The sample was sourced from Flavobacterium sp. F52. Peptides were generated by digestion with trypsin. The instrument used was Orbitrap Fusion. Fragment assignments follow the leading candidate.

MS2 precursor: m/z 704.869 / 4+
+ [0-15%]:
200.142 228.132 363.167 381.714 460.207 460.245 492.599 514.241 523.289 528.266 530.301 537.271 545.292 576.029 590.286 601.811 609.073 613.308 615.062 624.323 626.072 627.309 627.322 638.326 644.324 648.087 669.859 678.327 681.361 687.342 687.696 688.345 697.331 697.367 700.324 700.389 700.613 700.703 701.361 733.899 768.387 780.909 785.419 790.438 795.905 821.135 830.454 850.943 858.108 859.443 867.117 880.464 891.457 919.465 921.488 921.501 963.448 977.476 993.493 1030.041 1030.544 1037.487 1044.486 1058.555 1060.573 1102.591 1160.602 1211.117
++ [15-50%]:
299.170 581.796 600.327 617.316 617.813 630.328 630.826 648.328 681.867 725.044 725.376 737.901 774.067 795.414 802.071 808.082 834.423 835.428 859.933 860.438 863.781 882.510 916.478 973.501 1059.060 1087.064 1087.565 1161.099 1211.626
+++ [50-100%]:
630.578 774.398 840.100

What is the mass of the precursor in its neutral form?
2815.447 Da, obtained as 4 × (m/z − 1.00728).

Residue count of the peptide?
Residue count: 25.

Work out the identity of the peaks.
a(2) 200.14
b(2) 228.13
b(3) 299.17
int(TFGG) 363.17
y(9)^2 581.80
y(10)^2 617.32
y(10)^2 iso1 617.81
b(6)-17 627.31
y(22)^4 630.33
y(22)^4 iso1 630.58
y(22)^4 iso2 630.83
y(23)^4 648.09
y(11)^2 681.36
y(11)^2 iso1 681.87
prec-17^4 700.61
b(7) 701.36
y(19)^3 725.04
y(19)^3 iso1 725.38
y(12)^2 737.90
y(20)^3 774.07
y(20)^3 iso1 774.40
y(13)^2 795.41
y(22)^3 840.10
y(14)^2 859.93
y(14)^2 iso1 860.44
y(23)^3 863.78
y(15)^2 916.48
y(7)-17 919.47
y(16)^2 973.50
y(17)^2 1030.04
y(18)^2 1058.56
y(19)^2 1087.06
y(19)^2 iso1 1087.57
y(20)^2 1160.60
y(20)^2 iso1 1161.10
y(21)^2 1211.12
y(21)^2 iso1 1211.63

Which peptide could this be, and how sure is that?
NIAPTFGGINLEDIKAPESFEIERR
How sure: almost certain, 99%